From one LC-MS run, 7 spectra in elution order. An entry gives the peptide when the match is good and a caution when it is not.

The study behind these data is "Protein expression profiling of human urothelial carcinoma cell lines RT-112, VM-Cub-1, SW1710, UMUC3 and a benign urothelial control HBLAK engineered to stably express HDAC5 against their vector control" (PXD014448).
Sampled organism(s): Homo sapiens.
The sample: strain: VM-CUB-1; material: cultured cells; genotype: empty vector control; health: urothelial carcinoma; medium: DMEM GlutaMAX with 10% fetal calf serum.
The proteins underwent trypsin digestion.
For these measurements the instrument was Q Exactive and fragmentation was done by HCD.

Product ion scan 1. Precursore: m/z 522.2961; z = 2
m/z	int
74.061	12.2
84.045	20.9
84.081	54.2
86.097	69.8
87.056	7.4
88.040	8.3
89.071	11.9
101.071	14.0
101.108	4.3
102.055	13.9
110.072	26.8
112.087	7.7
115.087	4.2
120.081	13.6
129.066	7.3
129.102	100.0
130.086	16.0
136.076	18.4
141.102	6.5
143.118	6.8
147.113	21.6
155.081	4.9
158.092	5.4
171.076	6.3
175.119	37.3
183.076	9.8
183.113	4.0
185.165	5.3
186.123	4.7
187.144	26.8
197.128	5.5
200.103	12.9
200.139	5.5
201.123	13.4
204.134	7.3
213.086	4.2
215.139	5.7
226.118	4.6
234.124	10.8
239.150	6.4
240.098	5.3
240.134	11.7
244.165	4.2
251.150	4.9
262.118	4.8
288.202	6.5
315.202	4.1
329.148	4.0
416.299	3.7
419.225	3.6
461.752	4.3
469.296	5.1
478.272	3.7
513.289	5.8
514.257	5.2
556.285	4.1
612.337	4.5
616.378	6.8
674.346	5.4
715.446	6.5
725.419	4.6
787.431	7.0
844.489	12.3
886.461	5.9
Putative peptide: AQEVAELKR
Confidence: fair
Runners-up: n/a
Ion assignments: {"86.097": "L/I immonium", "84.081": "K-17 immonium", "175.119": "y(1)", "84.045": "E-18 immonium", "101.071": "Q immonium", "102.055": "E immonium", "200.103": "b(2)", "844.489": "y(7)", "183.076": "b(2)-17", "112.087": "R-17 immonium", "616.378": "y(5)", "715.446": "y(6)", "513.289": "prec-18^2", "158.092": "y(1)-17", "101.108": "K immonium", "329.148": "b(3)", "416.299": "y(3)"}

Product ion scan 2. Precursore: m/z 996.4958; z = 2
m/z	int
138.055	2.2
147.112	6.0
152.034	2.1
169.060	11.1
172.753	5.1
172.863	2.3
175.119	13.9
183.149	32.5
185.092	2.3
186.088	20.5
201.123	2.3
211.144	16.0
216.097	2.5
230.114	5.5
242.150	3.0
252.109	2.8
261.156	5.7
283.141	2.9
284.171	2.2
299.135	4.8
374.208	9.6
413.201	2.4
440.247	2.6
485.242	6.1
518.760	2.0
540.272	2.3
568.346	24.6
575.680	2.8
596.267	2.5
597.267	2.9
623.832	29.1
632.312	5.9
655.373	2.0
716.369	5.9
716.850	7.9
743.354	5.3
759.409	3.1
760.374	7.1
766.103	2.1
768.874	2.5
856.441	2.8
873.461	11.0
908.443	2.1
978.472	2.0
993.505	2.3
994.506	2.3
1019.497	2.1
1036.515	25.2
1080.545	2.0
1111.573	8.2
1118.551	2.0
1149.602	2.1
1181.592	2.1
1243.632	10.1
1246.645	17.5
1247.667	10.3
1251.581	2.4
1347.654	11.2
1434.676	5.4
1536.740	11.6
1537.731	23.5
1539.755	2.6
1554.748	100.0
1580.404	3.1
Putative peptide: QTSIQSPSSYGNSSPPLNK
Confidence: good
Runners-up: n/a
Mods: none
Ion assignments: {"568.346": "y(5)", "1347.654": "y(13)", "147.112": "y(1)", "261.156": "y(2)", "230.114": "b(2)", "1434.676": "y(14)", "299.135": "b(3)-18", "856.441": "y(8)", "413.201": "b(4)-17", "540.272": "b(5)-18", "655.373": "y(6)"}

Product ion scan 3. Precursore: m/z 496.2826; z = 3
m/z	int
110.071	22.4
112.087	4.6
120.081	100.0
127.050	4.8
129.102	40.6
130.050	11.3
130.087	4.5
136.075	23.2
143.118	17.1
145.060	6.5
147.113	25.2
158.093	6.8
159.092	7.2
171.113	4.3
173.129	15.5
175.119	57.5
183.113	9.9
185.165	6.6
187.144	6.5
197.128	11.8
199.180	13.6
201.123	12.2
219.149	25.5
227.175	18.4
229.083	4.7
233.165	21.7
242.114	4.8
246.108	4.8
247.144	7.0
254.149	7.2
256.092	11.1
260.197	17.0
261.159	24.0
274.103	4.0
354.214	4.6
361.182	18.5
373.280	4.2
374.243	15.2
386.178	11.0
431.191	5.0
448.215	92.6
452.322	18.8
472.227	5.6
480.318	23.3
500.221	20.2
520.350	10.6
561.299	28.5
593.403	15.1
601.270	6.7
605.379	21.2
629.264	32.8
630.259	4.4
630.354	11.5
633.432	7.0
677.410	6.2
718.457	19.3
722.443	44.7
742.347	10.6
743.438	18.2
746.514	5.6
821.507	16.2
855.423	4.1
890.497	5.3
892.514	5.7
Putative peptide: not identified

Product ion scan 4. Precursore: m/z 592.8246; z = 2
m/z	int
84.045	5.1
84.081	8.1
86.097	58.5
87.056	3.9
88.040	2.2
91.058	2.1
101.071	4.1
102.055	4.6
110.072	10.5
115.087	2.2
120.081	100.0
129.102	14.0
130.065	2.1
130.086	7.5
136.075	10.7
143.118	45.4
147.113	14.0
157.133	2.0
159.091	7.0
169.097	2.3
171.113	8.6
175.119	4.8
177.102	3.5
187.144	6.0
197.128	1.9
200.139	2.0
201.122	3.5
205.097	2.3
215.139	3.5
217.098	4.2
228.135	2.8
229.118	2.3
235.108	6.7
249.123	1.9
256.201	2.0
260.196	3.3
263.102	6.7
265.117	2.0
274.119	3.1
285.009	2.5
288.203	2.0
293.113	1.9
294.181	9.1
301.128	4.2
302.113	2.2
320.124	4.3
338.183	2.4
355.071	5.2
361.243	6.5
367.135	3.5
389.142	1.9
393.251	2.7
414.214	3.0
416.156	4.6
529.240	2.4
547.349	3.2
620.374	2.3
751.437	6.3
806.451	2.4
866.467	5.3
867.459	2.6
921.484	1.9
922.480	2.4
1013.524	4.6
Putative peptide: no reliable match

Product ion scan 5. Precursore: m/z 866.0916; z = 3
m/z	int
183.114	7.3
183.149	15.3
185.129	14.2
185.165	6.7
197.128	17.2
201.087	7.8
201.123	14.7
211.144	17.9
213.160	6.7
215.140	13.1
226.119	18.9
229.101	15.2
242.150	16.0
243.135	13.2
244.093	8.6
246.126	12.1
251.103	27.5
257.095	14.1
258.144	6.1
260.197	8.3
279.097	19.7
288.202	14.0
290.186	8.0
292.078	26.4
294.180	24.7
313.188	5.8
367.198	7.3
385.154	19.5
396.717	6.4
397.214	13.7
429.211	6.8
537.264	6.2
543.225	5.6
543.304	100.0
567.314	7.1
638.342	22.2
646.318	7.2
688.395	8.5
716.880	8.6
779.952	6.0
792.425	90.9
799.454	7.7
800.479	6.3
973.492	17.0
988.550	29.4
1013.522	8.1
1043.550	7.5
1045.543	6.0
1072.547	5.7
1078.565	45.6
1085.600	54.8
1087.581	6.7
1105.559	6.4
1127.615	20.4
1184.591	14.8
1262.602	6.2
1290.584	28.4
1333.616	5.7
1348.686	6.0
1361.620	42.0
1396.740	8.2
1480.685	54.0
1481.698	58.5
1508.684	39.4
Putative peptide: no peptide assigned

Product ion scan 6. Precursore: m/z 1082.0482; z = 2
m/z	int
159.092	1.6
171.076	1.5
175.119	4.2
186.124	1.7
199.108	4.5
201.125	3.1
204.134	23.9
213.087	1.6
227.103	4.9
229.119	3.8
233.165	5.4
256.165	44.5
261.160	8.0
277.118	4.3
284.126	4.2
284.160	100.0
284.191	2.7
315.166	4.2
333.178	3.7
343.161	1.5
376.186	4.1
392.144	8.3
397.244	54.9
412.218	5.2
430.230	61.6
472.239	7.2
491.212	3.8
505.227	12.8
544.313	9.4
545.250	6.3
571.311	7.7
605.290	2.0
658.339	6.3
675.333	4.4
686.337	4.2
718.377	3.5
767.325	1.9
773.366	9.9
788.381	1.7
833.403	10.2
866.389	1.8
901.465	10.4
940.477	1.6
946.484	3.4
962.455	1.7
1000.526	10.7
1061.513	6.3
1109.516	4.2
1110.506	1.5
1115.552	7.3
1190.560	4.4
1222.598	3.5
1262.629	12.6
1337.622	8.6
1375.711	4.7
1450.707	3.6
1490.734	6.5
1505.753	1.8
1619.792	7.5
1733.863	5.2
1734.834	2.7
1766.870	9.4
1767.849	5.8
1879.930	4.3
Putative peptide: [Acetyl]-AGILFEDIFDVKDIDPEGK
Confidence: firm
Runners-up: n/a
Mods: acetylation on the N-terminus
Ion assignments: {"284.160": "b(3)", "430.230": "y(4)", "397.244": "b(4)", "256.165": "a(3)", "204.134": "y(2)", "505.227": "int LFED", "1262.629": "b(11)", "1000.526": "y(9)", "901.465": "b(8)", "773.366": "y(7)", "544.313": "b(5)", "392.144": "int FED", "261.160": "int LF", "1619.792": "y(14)", "1115.552": "y(10)", "472.239": "int KDID", "1490.734": "y(13)", "658.339": "y(6)", "233.165": "int LF-28", "412.218": "y(4)-18", "1733.863": "b(15)", "227.103": "int PE", "1375.711": "y(12)", "199.108": "int PE-28", "277.118": "int FE", "1879.930": "y(16)", "284.126": "int PEG", "315.166": "y(3)-18", "376.186": "int DIF", "491.212": "int DIFD", "229.119": "int DI", "333.178": "y(3)", "201.125": "int DI-28", "1505.753": "b(13)", "186.124": "y(2)-18", "788.381": "b(7)", "940.477": "y(16)^2", "213.087": "int DP", "171.076": "b(2)"}

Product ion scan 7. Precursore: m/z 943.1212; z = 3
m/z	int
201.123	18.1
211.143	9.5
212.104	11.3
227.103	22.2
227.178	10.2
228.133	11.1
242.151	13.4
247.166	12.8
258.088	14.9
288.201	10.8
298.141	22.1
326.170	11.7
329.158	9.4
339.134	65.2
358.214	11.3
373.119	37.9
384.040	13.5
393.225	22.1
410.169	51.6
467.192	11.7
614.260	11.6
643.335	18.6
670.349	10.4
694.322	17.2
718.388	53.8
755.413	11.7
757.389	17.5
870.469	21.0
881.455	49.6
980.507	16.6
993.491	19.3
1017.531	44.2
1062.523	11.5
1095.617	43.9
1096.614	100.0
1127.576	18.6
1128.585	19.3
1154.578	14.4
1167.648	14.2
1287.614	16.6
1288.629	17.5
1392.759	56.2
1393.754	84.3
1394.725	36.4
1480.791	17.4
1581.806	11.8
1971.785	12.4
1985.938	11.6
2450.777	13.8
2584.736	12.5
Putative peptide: LDPC[Carbamidomethyl]DLQPIFDDMLHFLNPEELR
Confidence: good
Runners-up: n/a
Mods: carbamidomethylation on C4
Ion assignments: {"1017.531": "y(8)", "870.469": "y(7)", "993.491": "y(16)^2", "643.335": "y(5)", "201.123": "a(2)", "757.389": "y(6)", "1154.578": "y(9)", "326.170": "b(3)", "288.201": "y(2)"}